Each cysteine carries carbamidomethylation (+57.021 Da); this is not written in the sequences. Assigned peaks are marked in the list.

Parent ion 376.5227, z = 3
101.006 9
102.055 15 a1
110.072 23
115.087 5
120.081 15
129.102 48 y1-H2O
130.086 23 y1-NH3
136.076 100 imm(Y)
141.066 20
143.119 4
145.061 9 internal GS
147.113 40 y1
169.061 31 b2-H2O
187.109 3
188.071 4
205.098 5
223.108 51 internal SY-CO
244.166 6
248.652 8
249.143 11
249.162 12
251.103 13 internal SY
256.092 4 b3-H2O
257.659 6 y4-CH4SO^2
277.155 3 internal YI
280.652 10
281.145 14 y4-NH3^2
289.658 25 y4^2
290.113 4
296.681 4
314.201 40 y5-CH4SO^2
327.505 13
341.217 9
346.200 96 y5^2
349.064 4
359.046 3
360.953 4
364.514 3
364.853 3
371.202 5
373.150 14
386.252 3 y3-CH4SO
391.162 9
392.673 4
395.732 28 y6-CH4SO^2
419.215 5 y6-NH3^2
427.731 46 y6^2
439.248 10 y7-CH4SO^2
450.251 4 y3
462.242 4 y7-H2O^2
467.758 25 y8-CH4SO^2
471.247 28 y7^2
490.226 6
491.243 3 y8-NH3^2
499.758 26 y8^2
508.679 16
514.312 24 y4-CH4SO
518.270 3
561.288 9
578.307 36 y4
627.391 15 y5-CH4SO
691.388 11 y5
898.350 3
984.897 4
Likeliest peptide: EGSYIQRM(+15.99)K
Est. probability: 0.99
Modified residues: oxidation on M8
Monoisotopic mass: 1126.5441 Da
Error: +1.9 ppm
Intensity explained: 76%
Bond coverage: 7 of 8
Protein match: General vesicular transport factor p115 (USO1, O60763)
Residues: 252-260
Neutral mass: 1126.546 Da
Stretches of unproven order: R7-M8

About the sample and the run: The sample analysed here came from Homo sapiens. Digestion: trypsin. The experiment used HCD for fragmentation.